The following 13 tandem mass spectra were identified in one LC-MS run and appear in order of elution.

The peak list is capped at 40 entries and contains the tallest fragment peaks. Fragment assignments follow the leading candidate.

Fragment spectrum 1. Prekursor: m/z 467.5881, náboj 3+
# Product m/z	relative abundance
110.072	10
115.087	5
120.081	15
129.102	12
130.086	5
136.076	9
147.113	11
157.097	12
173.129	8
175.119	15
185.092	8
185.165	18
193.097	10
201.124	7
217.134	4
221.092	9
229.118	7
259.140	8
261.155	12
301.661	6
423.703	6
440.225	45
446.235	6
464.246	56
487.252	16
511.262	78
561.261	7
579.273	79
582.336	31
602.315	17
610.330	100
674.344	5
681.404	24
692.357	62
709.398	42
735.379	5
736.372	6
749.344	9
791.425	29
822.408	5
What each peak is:
y1	175.12
internal ID-28	201.12
internal ID	229.12
y2-17	259.14
b4	440.23
y4-18	446.24
y4	464.25
b5	511.26
y5-18	561.26
y5	579.27
a6	582.34
b6	610.33
y6-18	674.34
a7	681.40
y6	692.36
b7	709.40
y7	791.43
Interpretation: RAPDAVVIDSTTR (confident)
Theoretical neutral mass: 1399.7419 Da
Explained intensity: 73%
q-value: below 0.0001

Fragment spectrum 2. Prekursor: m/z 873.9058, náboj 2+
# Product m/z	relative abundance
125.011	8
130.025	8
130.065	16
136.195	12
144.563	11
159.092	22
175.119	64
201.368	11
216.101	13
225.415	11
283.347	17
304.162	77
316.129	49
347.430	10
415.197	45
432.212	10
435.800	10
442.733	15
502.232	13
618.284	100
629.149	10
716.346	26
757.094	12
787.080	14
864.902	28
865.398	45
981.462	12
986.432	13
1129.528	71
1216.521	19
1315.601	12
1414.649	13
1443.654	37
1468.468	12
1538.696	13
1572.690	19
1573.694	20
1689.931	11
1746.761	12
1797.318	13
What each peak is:
immonium W	159.09
y1	175.12
y2	304.16
b2	316.13
b3	415.20
y8^2+	502.23
y5	618.28
y12^2+	716.35
precursor-18^2+	864.90
precursor-17^2+	865.40
y8-17	986.43
b9	1129.53
y10-17	1216.52
y12-17	1414.65
b12	1443.65
b13	1572.69
b13 isotope	1573.69
Interpretation: WEVVTENRDGQEER (probable)
Theoretical neutral mass: 1745.7969 Da
Explained intensity: 71%
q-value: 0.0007

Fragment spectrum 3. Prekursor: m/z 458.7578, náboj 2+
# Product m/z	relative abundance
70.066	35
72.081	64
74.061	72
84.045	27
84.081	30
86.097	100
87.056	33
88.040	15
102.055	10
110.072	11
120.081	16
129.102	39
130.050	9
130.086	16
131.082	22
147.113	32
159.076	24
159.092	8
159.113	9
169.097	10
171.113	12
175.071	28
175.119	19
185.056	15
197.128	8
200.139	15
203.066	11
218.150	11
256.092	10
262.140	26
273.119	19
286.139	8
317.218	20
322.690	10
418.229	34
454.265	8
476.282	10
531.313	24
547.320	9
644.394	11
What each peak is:
immonium V	72.08
a1	74.06
immonium K-17	84.08
immonium L/I	86.10
immonium N	87.06
immonium D	88.04
y1-18	129.10
y1-17	130.09
a2	131.08
y1	147.11
b2	159.08
internal IG	171.11
b3-17	256.09
y2	262.14
b3	273.12
y4	418.23
y5	531.31
y6	644.39
Interpretation: TGNLIGVDK (confident)
Theoretical neutral mass: 915.5025 Da
Explained intensity: 65%
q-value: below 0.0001

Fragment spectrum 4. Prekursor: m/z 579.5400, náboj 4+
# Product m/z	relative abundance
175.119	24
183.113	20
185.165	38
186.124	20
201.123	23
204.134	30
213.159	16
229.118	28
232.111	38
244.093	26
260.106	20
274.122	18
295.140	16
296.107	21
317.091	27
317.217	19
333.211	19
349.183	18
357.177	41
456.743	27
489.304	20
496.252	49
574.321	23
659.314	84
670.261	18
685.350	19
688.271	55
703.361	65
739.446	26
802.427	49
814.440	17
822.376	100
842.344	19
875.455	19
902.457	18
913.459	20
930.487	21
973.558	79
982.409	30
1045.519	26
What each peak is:
b3-18	295.14
y3	333.21
y5	489.30
b6-18	670.26
b6	688.27
y7	739.45
y15^2+	814.44
b8	842.34
y9	973.56
Interpretation: SPQC[Carbamidomethyl]TNPGLC[Carbamidomethyl]VQPHHIGVSVK (probable)
Theoretical neutral mass: 2314.1311 Da
Explained intensity: 22%
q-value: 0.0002

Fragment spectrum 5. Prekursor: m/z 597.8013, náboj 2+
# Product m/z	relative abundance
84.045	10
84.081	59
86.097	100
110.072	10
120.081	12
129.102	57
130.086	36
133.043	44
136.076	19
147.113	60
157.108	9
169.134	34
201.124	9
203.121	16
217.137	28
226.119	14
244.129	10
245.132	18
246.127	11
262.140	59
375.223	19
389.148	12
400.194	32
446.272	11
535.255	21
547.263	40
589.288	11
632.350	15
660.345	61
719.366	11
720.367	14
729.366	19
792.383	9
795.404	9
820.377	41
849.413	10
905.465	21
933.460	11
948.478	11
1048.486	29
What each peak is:
immonium Q-17	84.05
immonium K-17	84.08
immonium L/I	86.10
immonium F	120.08
y1-18	129.10
y1-17	130.09
immonium C(cam)	133.04
y1	147.11
y2-18	244.13
y2	262.14
y3	375.22
internal C[Carbamidomethyl]LD	389.15
b3	400.19
y4	535.26
b4	547.26
precursor-17^2+	589.29
a5	632.35
b5	660.35
a6	792.38
y6	795.40
b6	820.38
a7	905.47
b7	933.46
b8	1048.49
Interpretation: RQDFIC[Carbamidomethyl]LDK (confident)
Theoretical neutral mass: 1193.5863 Da
Explained intensity: 76%
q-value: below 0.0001

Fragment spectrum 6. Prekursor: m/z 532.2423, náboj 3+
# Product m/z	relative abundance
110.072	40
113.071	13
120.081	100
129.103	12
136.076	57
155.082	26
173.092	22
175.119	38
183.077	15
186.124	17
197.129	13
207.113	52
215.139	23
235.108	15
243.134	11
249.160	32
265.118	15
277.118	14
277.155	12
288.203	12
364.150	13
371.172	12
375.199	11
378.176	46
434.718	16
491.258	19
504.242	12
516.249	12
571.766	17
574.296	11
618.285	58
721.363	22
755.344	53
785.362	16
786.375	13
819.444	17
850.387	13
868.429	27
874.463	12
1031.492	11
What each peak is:
immonium H	110.07
immonium F	120.08
immonium Y	136.08
a2	173.09
y1	175.12
b2-18	183.08
internal SF-28	207.11
internal SF	235.11
internal YL-28	249.16
internal FE	277.12
internal YL	277.16
internal SFE	364.15
y3	375.20
y6^2+	378.18
y7^2+	434.72
y4	504.24
y8^2+	516.25
y9-18^2+	571.77
y5	618.29
y6	755.34
y7	868.43
y8	1031.49
Interpretation: EASFEYLHNEAER (confident)
Theoretical neutral mass: 1593.7059 Da
Explained intensity: 71%
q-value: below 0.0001

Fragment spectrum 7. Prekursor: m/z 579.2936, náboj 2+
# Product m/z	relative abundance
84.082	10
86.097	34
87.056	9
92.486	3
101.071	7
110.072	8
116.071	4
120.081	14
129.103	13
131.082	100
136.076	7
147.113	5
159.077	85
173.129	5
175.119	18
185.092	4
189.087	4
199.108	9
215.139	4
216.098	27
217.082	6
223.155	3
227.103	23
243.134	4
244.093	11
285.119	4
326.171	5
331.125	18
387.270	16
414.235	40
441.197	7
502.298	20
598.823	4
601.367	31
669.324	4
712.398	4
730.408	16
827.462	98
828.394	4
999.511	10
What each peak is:
immonium L/I	86.10
a2	131.08
b2	159.08
y1	175.12
internal PE-28	199.11
b3	216.10
internal PE	227.10
internal AGD	244.09
internal PEV	326.17
b4	331.13
y3	387.27
y7^2+	414.24
internal DPEV	441.20
y4	502.30
y5	601.37
y6-18	712.40
y6	730.41
y7	827.46
y9	999.51
Interpretation: SAGDPEVDIVR (confident)
Theoretical neutral mass: 1156.5724 Da
Explained intensity: 82%
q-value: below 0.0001

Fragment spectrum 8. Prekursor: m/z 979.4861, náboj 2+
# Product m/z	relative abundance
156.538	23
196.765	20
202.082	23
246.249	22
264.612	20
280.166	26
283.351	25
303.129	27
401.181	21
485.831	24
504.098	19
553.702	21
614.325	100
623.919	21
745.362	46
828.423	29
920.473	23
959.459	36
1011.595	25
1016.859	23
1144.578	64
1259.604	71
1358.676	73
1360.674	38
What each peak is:
b2	202.08
b3	303.13
y5	614.33
y6	745.36
y15^2+	828.42
y8	959.46
y10	1144.58
y11	1259.60
y12	1358.68
Interpretation: SNTPTVVDGKDVMPEVNR (probable)
Theoretical neutral mass: 1956.9575 Da
Explained intensity: 57%
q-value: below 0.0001

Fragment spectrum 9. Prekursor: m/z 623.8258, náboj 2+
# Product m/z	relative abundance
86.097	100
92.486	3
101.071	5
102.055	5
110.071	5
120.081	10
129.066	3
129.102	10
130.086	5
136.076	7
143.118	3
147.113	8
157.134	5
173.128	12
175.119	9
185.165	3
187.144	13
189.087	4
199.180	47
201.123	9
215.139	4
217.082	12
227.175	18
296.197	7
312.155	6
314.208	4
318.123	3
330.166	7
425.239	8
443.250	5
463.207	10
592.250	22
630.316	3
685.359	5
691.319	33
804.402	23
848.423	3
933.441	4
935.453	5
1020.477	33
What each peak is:
immonium L/I	86.10
immonium Q	101.07
immonium E	102.06
internal LS-28	173.13
y1	175.12
internal SE-28	189.09
a2	199.18
internal LS	201.12
internal SE	217.08
b2	227.18
b3-18	296.20
internal LSE-18	312.16
b3	314.21
y2-17	318.12
internal LSE	330.17
b4-18	425.24
b4	443.25
y3	463.21
y4	592.25
y5	691.32
y6	804.40
y7	933.44
y8	1020.48
Interpretation: LLSEIVEQC[Carbamidomethyl]R (confident)
Theoretical neutral mass: 1245.6387 Da
Explained intensity: 80%
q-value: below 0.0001

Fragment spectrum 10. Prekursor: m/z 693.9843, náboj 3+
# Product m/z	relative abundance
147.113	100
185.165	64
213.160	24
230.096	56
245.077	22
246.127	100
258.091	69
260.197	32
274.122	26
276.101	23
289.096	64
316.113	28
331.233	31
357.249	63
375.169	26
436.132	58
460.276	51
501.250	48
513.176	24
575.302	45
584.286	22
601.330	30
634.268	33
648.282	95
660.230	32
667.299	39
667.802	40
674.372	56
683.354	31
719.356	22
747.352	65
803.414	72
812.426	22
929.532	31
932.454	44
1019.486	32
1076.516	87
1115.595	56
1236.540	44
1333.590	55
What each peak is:
y1	147.11
a2	185.17
b2	213.16
internal PC[Carbamidomethyl]-28	230.10
internal DE	245.08
internal LC[Carbamidomethyl]-28	246.13
internal PC[Carbamidomethyl]	258.09
y2	260.20
internal LC[Carbamidomethyl]	274.12
internal QM[Oxidation]	276.10
internal C[Carbamidomethyl]Q	289.10
internal DEA	316.11
y3	331.23
internal QM[Oxidation]V	375.17
internal C[Carbamidomethyl]QM[Oxidation]	436.13
y4	460.28
b4	501.25
y5	575.30
b5-64	584.29
b5	648.28
internal PC[Carbamidomethyl]GSEE	660.23
y12^2+	667.30
y12^2+ isotope	667.80
y6	674.37
b6-64	683.35
a6	719.36
b6	747.35
y7	803.41
y8	932.45
y9	1019.49
y10	1076.52
y11	1236.54
y12	1333.59
Interpretation: VLC[Carbamidomethyl]QM[Oxidation]VPC[Carbamidomethyl]GSEEVDEAIK (confident)
Theoretical neutral mass: 2078.9323 Da
Explained intensity: 86%
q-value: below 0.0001

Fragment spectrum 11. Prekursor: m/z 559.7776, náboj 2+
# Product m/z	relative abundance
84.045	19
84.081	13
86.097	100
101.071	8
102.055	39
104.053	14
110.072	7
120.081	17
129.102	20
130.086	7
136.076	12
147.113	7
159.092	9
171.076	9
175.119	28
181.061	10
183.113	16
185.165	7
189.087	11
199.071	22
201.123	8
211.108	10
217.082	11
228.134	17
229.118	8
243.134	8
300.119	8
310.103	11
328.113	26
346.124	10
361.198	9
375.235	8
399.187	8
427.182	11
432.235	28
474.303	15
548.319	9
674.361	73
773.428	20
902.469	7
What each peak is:
immonium E-18	84.05
immonium L/I	86.10
a1	102.06
immonium W	159.09
y1	175.12
a2	189.09
b2-18	199.07
internal EV-28	201.12
internal EV-18	211.11
b2	217.08
internal EV	229.12
internal LE	243.13
b3-18	328.11
b3	346.12
y2	361.20
b4-18	427.18
y3	432.24
y5	674.36
y6	773.43
y7	902.47
Interpretation: ESEVLEAWR (confident)
Theoretical neutral mass: 1117.5404 Da
Explained intensity: 67%
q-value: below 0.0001

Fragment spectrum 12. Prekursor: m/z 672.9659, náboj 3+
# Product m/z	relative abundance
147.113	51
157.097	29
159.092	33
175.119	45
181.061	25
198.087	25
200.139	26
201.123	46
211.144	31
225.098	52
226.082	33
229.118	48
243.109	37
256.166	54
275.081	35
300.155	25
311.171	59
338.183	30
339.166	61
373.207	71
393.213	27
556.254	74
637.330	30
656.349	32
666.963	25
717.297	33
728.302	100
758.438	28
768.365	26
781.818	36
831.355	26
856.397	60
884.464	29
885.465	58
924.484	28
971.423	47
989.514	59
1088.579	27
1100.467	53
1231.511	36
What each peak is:
y1	175.12
internal VE-28	201.12
b2-18	225.10
b2-17	226.08
internal VE	229.12
b2	243.11
internal VEA	300.16
y2	338.18
b3-17	339.17
y4	556.25
b6-18	637.33
precursor-18^3+	666.96
y12^2+	717.30
y6	728.30
b7-18	768.37
y13^2+	781.82
y14^2+	831.36
y7	856.40
y8	971.42
y9	1100.47
y10	1231.51
Interpretation: QNIVEAMMEDKGDSMYR (confident)
Theoretical neutral mass: 2015.8751 Da
Explained intensity: 56%
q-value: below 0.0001

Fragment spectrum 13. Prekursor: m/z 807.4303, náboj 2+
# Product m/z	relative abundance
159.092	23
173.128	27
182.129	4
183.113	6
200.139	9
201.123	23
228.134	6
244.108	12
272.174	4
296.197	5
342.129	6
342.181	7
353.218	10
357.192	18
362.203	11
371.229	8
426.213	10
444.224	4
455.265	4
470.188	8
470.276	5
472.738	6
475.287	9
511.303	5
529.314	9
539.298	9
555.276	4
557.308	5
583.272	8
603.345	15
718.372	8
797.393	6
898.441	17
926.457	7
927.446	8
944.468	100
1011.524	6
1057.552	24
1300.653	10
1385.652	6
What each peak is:
immonium W	159.09
a2	173.13
b2-18	183.11
internal IN-28	200.14
b2	201.12
internal IN	228.13
internal GW	244.11
b3-18	296.20
internal PED	342.13
b4-18	353.22
internal IGW	357.19
y3	362.20
b4	371.23
internal PEDGA	470.19
internal IIGW	470.28
y9^2+	472.74
y4	475.29
a5	529.31
b5-18	539.30
b5	557.31
internal PEDGAI	583.27
y6	603.35
y7	718.37
y9-18	926.46
y9-17	927.45
y9	944.47
y10	1057.55
y12	1300.65
Interpretation: SIIGWLPEDGAINTK (confident)
Theoretical neutral mass: 1612.8461 Da
Explained intensity: 83%
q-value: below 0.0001

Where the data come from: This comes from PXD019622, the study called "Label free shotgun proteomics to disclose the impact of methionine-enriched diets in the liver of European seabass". This one is from Dicentrarchus labrax. Experimental condition: material: liver; time: 85 days of feeding. Proteins were proteolysed with trypsin. Measurements were performed with Q Exactive as the instrument.